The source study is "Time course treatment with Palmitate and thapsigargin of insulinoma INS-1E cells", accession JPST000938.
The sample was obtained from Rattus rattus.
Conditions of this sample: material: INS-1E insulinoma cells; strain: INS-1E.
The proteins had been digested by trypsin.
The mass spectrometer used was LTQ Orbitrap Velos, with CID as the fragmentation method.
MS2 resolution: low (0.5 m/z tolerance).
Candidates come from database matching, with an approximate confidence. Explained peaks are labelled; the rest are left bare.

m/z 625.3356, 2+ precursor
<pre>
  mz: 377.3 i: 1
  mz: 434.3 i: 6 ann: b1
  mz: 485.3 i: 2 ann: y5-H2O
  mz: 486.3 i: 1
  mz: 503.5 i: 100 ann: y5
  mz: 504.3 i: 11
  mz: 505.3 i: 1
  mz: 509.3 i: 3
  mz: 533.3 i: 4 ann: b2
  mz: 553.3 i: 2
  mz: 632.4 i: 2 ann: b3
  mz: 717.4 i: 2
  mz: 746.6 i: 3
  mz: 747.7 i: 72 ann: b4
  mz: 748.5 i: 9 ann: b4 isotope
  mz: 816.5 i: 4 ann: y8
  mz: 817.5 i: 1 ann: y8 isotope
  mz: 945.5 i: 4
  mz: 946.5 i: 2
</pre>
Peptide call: [+304.2054]-EVVDPSSGR
Chance of being right: 99%
Formula: C45[13C]7H88N15[15N]O19
Mass error: -4.0 ppm
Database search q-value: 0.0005
Measured neutral mass: 1248.657 Da
Residues the ladder does not order: P5-R9